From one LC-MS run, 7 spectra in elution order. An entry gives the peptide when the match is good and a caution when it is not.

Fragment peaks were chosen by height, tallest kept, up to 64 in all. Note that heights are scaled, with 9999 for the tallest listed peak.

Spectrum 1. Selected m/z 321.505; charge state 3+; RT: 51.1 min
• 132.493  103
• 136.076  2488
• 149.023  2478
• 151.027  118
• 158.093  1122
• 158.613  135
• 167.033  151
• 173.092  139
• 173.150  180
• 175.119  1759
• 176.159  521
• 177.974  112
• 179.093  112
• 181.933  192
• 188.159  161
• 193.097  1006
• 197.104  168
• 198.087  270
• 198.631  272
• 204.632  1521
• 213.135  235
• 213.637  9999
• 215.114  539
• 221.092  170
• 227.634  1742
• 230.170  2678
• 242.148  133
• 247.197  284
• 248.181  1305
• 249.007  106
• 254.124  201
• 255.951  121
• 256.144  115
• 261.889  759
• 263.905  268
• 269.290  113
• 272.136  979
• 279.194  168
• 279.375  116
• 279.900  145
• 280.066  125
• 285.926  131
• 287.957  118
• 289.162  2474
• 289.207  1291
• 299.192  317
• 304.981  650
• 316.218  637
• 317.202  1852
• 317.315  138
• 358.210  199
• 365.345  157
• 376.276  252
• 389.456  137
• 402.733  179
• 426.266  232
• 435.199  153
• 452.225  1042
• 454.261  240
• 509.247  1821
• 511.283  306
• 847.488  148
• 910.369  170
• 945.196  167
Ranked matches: {"(+229.16)-SHGYGGR": 0.95}
Modifications: a TMT 6/10/11-plex tag on the N-terminus; Observed mass: 961.493 Da
Assignments:
• 132.493  103 <none>
• 136.076  2488 <Y immonium>
• 149.023  2478 <none>
• 151.027  118 <none>
• 158.093  1122 <y1-NH3>
• 158.613  135 <none>
• 167.033  151 <none>
• 173.092  139 <none>
• 173.150  180 <none>
• 175.119  1759 <y1>
• 176.159  521 <none>
• 177.974  112 <none>
• 179.093  112 <none>
• 181.933  192 <none>
• 188.159  161 <none>
• 193.097  1006 <none>
• 197.104  168 <none>
• 198.087  270 <none>
• 198.631  272 <none>
• 204.632  1521 <none>
• 213.135  235 <none>
• 213.637  9999 <none>
• 215.114  539 <y2-NH3>
• 221.092  170 <none>
• 227.634  1742 <b2 2+>
• 230.170  2678 <tag ion>
• 242.148  133 <none>
• 247.197  284 <none>
• 248.181  1305 <none>
• 249.007  106 <none>
• 254.124  201 <none>
• 255.951  121 <none>
• 256.144  115 <b3 2+>
• 261.889  759 <none>
• 263.905  268 <none>
• 269.290  113 <none>
• 272.136  979 <y3-NH3>
• 279.194  168 <none>
• 279.375  116 <none>
• 279.900  145 <none>
• 280.066  125 <none>
• 285.926  131 <none>
• 287.957  118 <none>
• 289.162  2474 <y3>
• 289.207  1291 <a1>
• 299.192  317 <none>
• 304.981  650 <none>
• 316.218  637 <none>
• 317.202  1852 <b1>
• 317.315  138 <none>
• 358.210  199 <none>
• 365.345  157 <none>
• 376.276  252 <none>
• 389.456  137 <none>
• 402.733  179 <none>
• 426.266  232 <a2>
• 435.199  153 <y4-NH3>
• 452.225  1042 <y4>
• 454.261  240 <b2>
• 509.247  1821 <y5>
• 511.283  306 <b3>
• 847.488  148 <none>
• 910.369  170 <none>
• 945.196  167 <none>

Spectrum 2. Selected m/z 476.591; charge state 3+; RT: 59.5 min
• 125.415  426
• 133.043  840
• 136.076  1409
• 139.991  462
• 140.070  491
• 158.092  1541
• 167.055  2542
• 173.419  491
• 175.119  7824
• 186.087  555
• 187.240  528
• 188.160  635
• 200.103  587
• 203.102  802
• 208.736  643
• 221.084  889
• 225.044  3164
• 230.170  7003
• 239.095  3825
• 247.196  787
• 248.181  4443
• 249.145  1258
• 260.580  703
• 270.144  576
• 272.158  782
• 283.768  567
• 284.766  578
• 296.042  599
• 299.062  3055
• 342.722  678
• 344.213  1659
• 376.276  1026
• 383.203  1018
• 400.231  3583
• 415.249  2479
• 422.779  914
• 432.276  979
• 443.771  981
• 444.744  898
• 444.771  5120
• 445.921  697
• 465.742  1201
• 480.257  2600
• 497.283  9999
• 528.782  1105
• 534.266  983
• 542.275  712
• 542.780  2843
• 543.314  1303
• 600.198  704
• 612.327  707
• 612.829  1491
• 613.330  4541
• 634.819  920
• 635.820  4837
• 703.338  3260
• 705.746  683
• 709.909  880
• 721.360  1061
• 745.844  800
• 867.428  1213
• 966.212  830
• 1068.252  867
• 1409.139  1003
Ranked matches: {"(+229.16)-NAQC(+57.02)ARPGPAR via the M+1 peak": 0.99}
Modifications: a TMT 6/10/11-plex tag on the N-terminus and carbamidomethylation on C4; Observed mass: 1426.751 Da (M+1 peak)
Assignments:
• 125.415  426 <none>
• 133.043  840 <C(cam) immonium>
• 136.076  1409 <none>
• 139.991  462 <none>
• 140.070  491 <none>
• 158.092  1541 <y1-NH3>
• 167.055  2542 <none>
• 173.419  491 <none>
• 175.119  7824 <y1>
• 186.087  555 <none>
• 187.240  528 <none>
• 188.160  635 <none>
• 200.103  587 <none>
• 203.102  802 <none>
• 208.736  643 <none>
• 221.084  889 <none>
• 225.044  3164 <none>
• 230.170  7003 <tag ion>
• 239.095  3825 <none>
• 247.196  787 <none>
• 248.181  4443 <none>
• 249.145  1258 <y5 2+>
• 260.580  703 <none>
• 270.144  576 <none>
• 272.158  782 <none>
• 283.768  567 <none>
• 284.766  578 <none>
• 296.042  599 <none>
• 299.062  3055 <none>
• 342.722  678 <none>
• 344.213  1659 <b1>
• 376.276  1026 <none>
• 383.203  1018 <y4-NH3>
• 400.231  3583 <y4>
• 415.249  2479 <b2>
• 422.779  914 <none>
• 432.276  979 <none>
• 443.771  981 <none>
• 444.744  898 <none>
• 444.771  5120 <none>
• 445.921  697 <none>
• 465.742  1201 <b6 2+>
• 480.257  2600 <y5-NH3>
• 497.283  9999 <y5>
• 528.782  1105 <none>
• 534.266  983 <b8-NH3 2+>
• 542.275  712 <y10 2+>
• 542.780  2843 <b8 2+>
• 543.314  1303 <b3>
• 600.198  704 <none>
• 612.327  707 <none>
• 612.829  1491 <none>
• 613.330  4541 <none>
• 634.819  920 <none>
• 635.820  4837 <none>
• 703.338  3260 <b4>
• 705.746  683 <none>
• 709.909  880 <none>
• 721.360  1061 <none>
• 745.844  800 <none>
• 867.428  1213 <y8-NH3>
• 966.212  830 <none>
• 1068.252  867 <none>
• 1409.139  1003 <none>

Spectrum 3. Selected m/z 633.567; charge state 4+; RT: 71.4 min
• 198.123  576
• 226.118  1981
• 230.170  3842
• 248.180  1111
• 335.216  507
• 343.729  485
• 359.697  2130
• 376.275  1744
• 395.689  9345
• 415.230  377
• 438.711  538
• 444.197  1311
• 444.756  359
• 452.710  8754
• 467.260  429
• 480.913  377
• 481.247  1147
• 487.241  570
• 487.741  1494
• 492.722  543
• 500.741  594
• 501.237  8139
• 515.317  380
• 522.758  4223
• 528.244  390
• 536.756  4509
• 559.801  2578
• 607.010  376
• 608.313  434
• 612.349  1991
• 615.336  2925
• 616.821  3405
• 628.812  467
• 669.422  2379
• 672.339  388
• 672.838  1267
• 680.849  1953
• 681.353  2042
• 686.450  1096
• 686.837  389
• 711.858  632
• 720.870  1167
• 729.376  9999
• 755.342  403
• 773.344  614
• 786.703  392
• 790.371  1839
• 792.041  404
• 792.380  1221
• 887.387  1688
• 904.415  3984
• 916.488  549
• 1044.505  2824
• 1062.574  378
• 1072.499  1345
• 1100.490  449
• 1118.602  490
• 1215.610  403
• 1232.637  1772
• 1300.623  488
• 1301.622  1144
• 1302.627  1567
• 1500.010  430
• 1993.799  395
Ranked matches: {"(+229.16)-REC(+57.02)DNPAPQNGGASC(+57.02)PGRK(+229.16) via the M+2 peak": 0.99}
Modifications: a TMT 6/10/11-plex tag on the N-terminus, carbamidomethylation on C3, carbamidomethylation on C15 and a TMT 6/10/11-plex tag on K19; Observed mass: 2530.239 Da (M+2 peak)
Assignments:
• 198.123  576 <PQ-CO internal>
• 226.118  1981 <PQ internal>
• 230.170  3842 <tag ion>
• 248.180  1111 <none>
• 335.216  507 <y4-NH3 2+>
• 343.729  485 <y4 2+>
• 359.697  2130 <none>
• 376.275  1744 <y1>
• 395.689  9345 <b4 2+>
• 415.230  377 <y5-NH3 2+>
• 438.711  538 <none>
• 444.197  1311 <b5-NH3 2+>
• 444.756  359 <none>
• 452.710  8754 <b5 2+>
• 467.260  429 <y6 2+>
• 480.913  377 <none>
• 481.247  1147 <none>
• 487.241  570 <none>
• 487.741  1494 <none>
• 492.722  543 <b6-NH3 2+>
• 500.741  594 <none>
• 501.237  8139 <b6 2+>
• 515.317  380 <b2>
• 522.758  4223 <none>
• 528.244  390 <b7-NH3 2+>
• 536.756  4509 <b7 2+>
• 559.801  2578 <y9 2+>
• 607.010  376 <none>
• 608.313  434 <y10-NH3 2+>
• 612.349  1991 <none>
• 615.336  2925 <none>
• 616.821  3405 <y10 2+>
• 628.812  467 <prec-NH3 4+>
• 669.422  2379 <y4-NH3>
• 672.339  388 <y11-NH3 2+>
• 672.838  1267 <y11-NH3 2+ M+1>
• 680.849  1953 <y11 2+>
• 681.353  2042 <y11 2+ M+1>
• 686.450  1096 <y4>
• 686.837  389 <none>
• 711.858  632 <none>
• 720.870  1167 <y12-NH3 2+>
• 729.376  9999 <y12 2+>
• 755.342  403 <none>
• 773.344  614 <b4-NH3>
• 786.703  392 <none>
• 790.371  1839 <b4>
• 792.041  404 <none>
• 792.380  1221 <none>
• 887.387  1688 <b5-NH3>
• 904.415  3984 <b5>
• 916.488  549 <y6-NH3>
• 1044.505  2824 <a7>
• 1062.574  378 <none>
• 1072.499  1345 <b7>
• 1100.490  449 <none>
• 1118.602  490 <y9>
• 1215.610  403 <y10-NH3>
• 1232.637  1772 <y10>
• 1300.623  488 <none>
• 1301.622  1144 <none>
• 1302.627  1567 <none>
• 1500.010  430 <none>
• 1993.799  395 <none>

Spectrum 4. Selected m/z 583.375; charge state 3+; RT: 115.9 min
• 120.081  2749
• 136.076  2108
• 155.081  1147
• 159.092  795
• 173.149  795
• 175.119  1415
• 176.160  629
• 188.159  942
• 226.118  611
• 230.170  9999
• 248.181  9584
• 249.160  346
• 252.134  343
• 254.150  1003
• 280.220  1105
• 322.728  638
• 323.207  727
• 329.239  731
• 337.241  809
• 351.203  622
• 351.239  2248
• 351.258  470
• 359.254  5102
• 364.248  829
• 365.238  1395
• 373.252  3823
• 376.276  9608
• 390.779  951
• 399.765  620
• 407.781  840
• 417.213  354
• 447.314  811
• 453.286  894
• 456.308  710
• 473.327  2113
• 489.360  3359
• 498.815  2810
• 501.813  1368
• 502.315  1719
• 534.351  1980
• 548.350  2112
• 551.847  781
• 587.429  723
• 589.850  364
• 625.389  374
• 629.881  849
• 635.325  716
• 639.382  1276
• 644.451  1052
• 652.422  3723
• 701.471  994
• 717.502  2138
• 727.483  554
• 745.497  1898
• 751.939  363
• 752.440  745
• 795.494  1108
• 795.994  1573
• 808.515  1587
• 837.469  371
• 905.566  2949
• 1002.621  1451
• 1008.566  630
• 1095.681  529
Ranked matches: {"(+229.16)-K(+229.16)GTPPGVYIK(+229.16) via the M+1 peak": 0.99}
Modifications: a TMT 6/10/11-plex tag on the N-terminus, a TMT 6/10/11-plex tag on K1 and a TMT 6/10/11-plex tag on K10; Observed mass: 1747.103 Da (M+1 peak)
Assignments:
• 120.081  2749 <none>
• 136.076  2108 <Y immonium>
• 155.081  1147 <PG internal>
• 159.092  795 <none>
• 173.149  795 <none>
• 175.119  1415 <none>
• 176.160  629 <none>
• 188.159  942 <none>
• 226.118  611 <none>
• 230.170  9999 <tag ion>
• 248.181  9584 <none>
• 249.160  346 <none>
• 252.134  343 <PPG internal>
• 254.150  1003 <PGV internal>
• 280.220  1105 <none>
• 322.728  638 <b2 2+>
• 323.207  727 <none>
• 329.239  731 <none>
• 337.241  809 <none>
• 351.203  622 <PPGV internal>
• 351.239  2248 <none>
• 351.258  470 <none>
• 359.254  5102 <none>
• 364.248  829 <b3-H2O 2+>
• 365.238  1395 <none>
• 373.252  3823 <b3 2+>
• 376.276  9608 <y1>
• 390.779  951 <none>
• 399.765  620 <none>
• 407.781  840 <none>
• 417.213  354 <PGVY internal>
• 447.314  811 <none>
• 453.286  894 <y6 2+>
• 456.308  710 <none>
• 473.327  2113 <none>
• 489.360  3359 <y2>
• 498.815  2810 <b6 2+>
• 501.813  1368 <y7 2+>
• 502.315  1719 <y7 2+ M+1>
• 534.351  1980 <none>
• 548.350  2112 <b7 2+>
• 551.847  781 <none>
• 587.429  723 <b1>
• 589.850  364 <none>
• 625.389  374 <none>
• 629.881  849 <b8 2+>
• 635.325  716 <none>
• 639.382  1276 <none>
• 644.451  1052 <b2>
• 652.422  3723 <y3>
• 701.471  994 <none>
• 717.502  2138 <a3>
• 727.483  554 <b3-H2O>
• 745.497  1898 <b3>
• 751.939  363 <none>
• 752.440  745 <none>
• 795.494  1108 <none>
• 795.994  1573 <none>
• 808.515  1587 <y5>
• 837.469  371 <none>
• 905.566  2949 <y6>
• 1002.621  1451 <y7>
• 1008.566  630 <none>
• 1095.681  529 <none>

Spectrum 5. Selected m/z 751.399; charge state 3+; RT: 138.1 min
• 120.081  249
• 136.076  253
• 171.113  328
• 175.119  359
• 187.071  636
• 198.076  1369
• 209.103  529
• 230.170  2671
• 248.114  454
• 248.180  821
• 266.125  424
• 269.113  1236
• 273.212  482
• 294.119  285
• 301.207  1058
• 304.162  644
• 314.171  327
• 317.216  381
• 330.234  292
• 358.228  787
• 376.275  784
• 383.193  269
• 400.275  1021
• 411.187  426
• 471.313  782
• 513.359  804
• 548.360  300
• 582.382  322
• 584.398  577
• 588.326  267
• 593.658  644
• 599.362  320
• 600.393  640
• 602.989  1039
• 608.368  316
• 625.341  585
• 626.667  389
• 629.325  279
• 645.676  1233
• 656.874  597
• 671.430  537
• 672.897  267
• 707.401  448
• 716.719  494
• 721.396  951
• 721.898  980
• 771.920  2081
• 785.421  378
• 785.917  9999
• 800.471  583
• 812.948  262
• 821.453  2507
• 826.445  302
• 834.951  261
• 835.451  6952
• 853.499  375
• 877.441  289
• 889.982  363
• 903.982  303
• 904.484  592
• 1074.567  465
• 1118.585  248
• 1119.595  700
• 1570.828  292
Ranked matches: {"(+229.16)-AVLSAEQLRDEEVHAGLGE": 0.90}
Modifications: a TMT 6/10/11-plex tag on the N-terminus; Observed mass: 2251.175 Da
Assignments:
• 120.081  249 <none>
• 136.076  253 <none>
• 171.113  328 <GL internal>
• 175.119  359 <none>
• 187.071  636 <y2-H2O>
• 198.076  1369 <none>
• 209.103  529 <HA internal>
• 230.170  2671 <tag ion>
• 248.114  454 <none>
• 248.180  821 <none>
• 266.125  424 <HAG internal>
• 269.113  1236 <none>
• 273.212  482 <a1>
• 294.119  285 <none>
• 301.207  1058 <b1>
• 304.162  644 <none>
• 314.171  327 <none>
• 317.216  381 <none>
• 330.234  292 <none>
• 358.228  787 <none>
• 376.275  784 <none>
• 383.193  269 <none>
• 400.275  1021 <b2>
• 411.187  426 <none>
• 471.313  782 <none>
• 513.359  804 <b3>
• 548.360  300 <none>
• 582.382  322 <b4-H2O>
• 584.398  577 <none>
• 588.326  267 <none>
• 593.658  644 <none>
• 599.362  320 <b9 2+>
• 600.393  640 <b4>
• 602.989  1039 <none>
• 608.368  316 <none>
• 625.341  585 <none>
• 626.667  389 <none>
• 629.325  279 <none>
• 645.676  1233 <none>
• 656.874  597 <b10 2+>
• 671.430  537 <b5>
• 672.897  267 <none>
• 707.401  448 <none>
• 716.719  494 <none>
• 721.396  951 <b11 2+>
• 721.898  980 <b11 2+ M+1>
• 771.920  2081 <none>
• 785.421  378 <none>
• 785.917  9999 <b12 2+>
• 800.471  583 <b6>
• 812.948  262 <none>
• 821.453  2507 <none>
• 826.445  302 <b13-H2O 2+>
• 834.951  261 <none>
• 835.451  6952 <b13 2+>
• 853.499  375 <none>
• 877.441  289 <none>
• 889.982  363 <none>
• 903.982  303 <b14 2+>
• 904.484  592 <b14 2+ M+1>
• 1074.567  465 <none>
• 1118.585  248 <none>
• 1119.595  700 <none>
• 1570.828  292 <b12>

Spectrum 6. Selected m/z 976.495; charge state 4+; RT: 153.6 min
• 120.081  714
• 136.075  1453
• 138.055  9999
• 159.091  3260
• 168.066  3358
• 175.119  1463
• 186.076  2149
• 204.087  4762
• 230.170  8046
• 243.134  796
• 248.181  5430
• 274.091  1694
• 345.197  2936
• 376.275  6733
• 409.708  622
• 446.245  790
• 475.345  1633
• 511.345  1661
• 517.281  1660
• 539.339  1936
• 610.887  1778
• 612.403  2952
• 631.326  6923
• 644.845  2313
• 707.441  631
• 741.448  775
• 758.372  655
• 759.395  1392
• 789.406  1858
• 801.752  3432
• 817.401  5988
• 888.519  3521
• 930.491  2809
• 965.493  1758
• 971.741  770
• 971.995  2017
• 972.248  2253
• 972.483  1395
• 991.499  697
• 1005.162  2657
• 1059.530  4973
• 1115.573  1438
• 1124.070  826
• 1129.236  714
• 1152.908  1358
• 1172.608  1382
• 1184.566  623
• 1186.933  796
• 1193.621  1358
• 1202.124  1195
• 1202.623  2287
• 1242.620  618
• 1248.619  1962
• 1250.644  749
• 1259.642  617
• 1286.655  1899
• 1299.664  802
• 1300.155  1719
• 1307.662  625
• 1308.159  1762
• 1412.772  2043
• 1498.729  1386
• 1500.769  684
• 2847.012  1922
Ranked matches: {"(+229.16)-DTANWLEINPDTGAISTRAELDREDFEHVK(+229.16) via the M+2 peak": 0.55, "(+229.16)-DTANWLEIN(+0.98)PDTGAISTRAELDREDFEHVK(+229.16) via the M+1 peak": 0.30}
Observed mass: 3901.951 Da (M+2 peak)
Assignments (best match):
• 120.081  714 <F immonium>
• 136.075  1453 <none>
• 138.055  9999 <none>
• 159.091  3260 <W immonium>
• 168.066  3358 <none>
• 175.119  1463 <none>
• 186.076  2149 <none>
• 204.087  4762 <none>
• 230.170  8046 <tag ion>
• 243.134  796 <LE internal>
• 248.181  5430 <none>
• 274.091  1694 <none>
• 345.197  2936 <b1>
• 376.275  6733 <y1>
• 409.708  622 <none>
• 446.245  790 <b2>
• 475.345  1633 <y2>
• 511.345  1661 <none>
• 517.281  1660 <b3>
• 539.339  1936 <none>
• 610.887  1778 <none>
• 612.403  2952 <y3>
• 631.326  6923 <b4>
• 644.845  2313 <y8 2+>
• 707.441  631 <none>
• 741.448  775 <y4>
• 758.372  655 <none>
• 759.395  1392 <none>
• 789.406  1858 <a5>
• 801.752  3432 <y19 3+>
• 817.401  5988 <b5>
• 888.519  3521 <y5>
• 930.491  2809 <b6>
• 965.493  1758 <none>
• 971.741  770 <prec-NH3 4+>
• 971.995  2017 <prec-NH3 4+ M+1>
• 972.248  2253 <prec-NH3 4+ M+2>
• 972.483  1395 <none>
• 991.499  697 <none>
• 1005.162  2657 <b25 3+>
• 1059.530  4973 <b7>
• 1115.573  1438 <none>
• 1124.070  826 <none>
• 1129.236  714 <none>
• 1152.908  1358 <none>
• 1172.608  1382 <b8>
• 1184.566  623 <none>
• 1186.933  796 <none>
• 1193.621  1358 <y19-NH3 2+>
• 1202.124  1195 <y19 2+>
• 1202.623  2287 <y19 2+ M+1>
• 1242.620  618 <none>
• 1248.619  1962 <none>
• 1250.644  749 <y20-H2O 2+>
• 1259.642  617 <y20 2+>
• 1286.655  1899 <b9>
• 1299.664  802 <y21-NH3 2+>
• 1300.155  1719 <y21-NH3 2+ M+1>
• 1307.662  625 <none>
• 1308.159  1762 <y21 2+>
• 1412.772  2043 <none>
• 1498.729  1386 <b11>
• 1500.769  684 <none>
• 2847.012  1922 <none>

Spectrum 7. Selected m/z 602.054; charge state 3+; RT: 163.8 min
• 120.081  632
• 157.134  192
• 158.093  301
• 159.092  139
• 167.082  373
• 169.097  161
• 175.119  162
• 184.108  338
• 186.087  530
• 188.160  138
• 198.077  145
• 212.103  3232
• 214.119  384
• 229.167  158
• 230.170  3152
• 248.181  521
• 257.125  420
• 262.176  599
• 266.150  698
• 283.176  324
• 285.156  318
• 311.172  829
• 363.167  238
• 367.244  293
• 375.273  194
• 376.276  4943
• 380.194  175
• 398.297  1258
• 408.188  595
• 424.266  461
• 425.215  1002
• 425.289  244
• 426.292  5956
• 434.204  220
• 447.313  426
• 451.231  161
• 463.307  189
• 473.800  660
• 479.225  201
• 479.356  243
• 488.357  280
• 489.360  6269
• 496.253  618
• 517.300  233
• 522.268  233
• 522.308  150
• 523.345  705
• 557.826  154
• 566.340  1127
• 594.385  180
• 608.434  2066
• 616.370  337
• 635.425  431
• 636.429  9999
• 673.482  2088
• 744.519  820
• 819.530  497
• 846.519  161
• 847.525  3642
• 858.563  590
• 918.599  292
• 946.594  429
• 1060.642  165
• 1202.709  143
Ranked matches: {"(+229.16)-PVPLPNVNAAILK(+229.16)": 0.99}
Modifications: a TMT 6/10/11-plex tag on the N-terminus and a TMT 6/10/11-plex tag on K13; Observed mass: 1803.140 Da
Assignments:
• 120.081  632 <none>
• 157.134  192 <none>
• 158.093  301 <NA-CO internal>
• 159.092  139 <none>
• 167.082  373 <none>
• 169.097  161 <none>
• 175.119  162 <none>
• 184.108  338 <PN-CO internal>
• 186.087  530 <NA internal>
• 188.160  138 <none>
• 198.077  145 <none>
• 212.103  3232 <PN internal>
• 214.119  384 <NV internal>
• 229.167  158 <none>
• 230.170  3152 <tag ion>
• 248.181  521 <none>
• 257.125  420 <NAA internal>
• 262.176  599 <none>
• 266.150  698 <none>
• 283.176  324 <none>
• 285.156  318 <VNA internal>
• 311.172  829 <PNV internal>
• 363.167  238 <none>
• 367.244  293 <none>
• 375.273  194 <none>
• 376.276  4943 <y1>
• 380.194  175 <none>
• 398.297  1258 <a2>
• 408.188  595 <none>
• 424.266  461 <none>
• 425.215  1002 <PNVN internal>
• 425.289  244 <none>
• 426.292  5956 <b2>
• 434.204  220 <none>
• 447.313  426 <none>
• 451.231  161 <none>
• 463.307  189 <none>
• 473.800  660 <none>
• 479.225  201 <none>
• 479.356  243 <none>
• 488.357  280 <none>
• 489.360  6269 <y2>
• 496.253  618 <PNVNA internal>
• 517.300  233 <none>
• 522.268  233 <none>
• 522.308  150 <none>
• 523.345  705 <b3>
• 557.826  154 <none>
• 566.340  1127 <none>
• 594.385  180 <none>
• 608.434  2066 <a4>
• 616.370  337 <none>
• 635.425  431 <none>
• 636.429  9999 <b4>
• 673.482  2088 <y4>
• 744.519  820 <y5>
• 819.530  497 <a6>
• 846.519  161 <none>
• 847.525  3642 <b6>
• 858.563  590 <y6>
• 918.599  292 <a7>
• 946.594  429 <b7>
• 1060.642  165 <b8>
• 1202.709  143 <b10>

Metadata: Sample origin: Homo sapiens. Proteogenomic study of lung adenocarcinoma in never-smokers lacking EGFR and ALK alterations, integrating genome, transcriptome and TMT-based proteome and phosphoproteome of tumors and adjacent normal tissue. Tumors were classified into proliferation, immune, angiogenesis and metabolism subgroups with distinct outcomes. Each run is one high-pH fraction of a TMT 10-plex set mixing several patients' samples. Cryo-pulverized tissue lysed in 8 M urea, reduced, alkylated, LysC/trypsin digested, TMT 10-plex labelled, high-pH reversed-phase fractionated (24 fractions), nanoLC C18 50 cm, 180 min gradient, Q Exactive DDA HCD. The sample: material: lung tissue; clinical group: never-smoker lung adenocarcinoma without EGFR or ALK alteration; extract: tryptic peptides, high-pH reversed-phase fraction, global proteome; fraction: 1. The peptides come from proteins digested with trypsin. The fragmentation method was HCD, and the measurements were made on Q Exactive.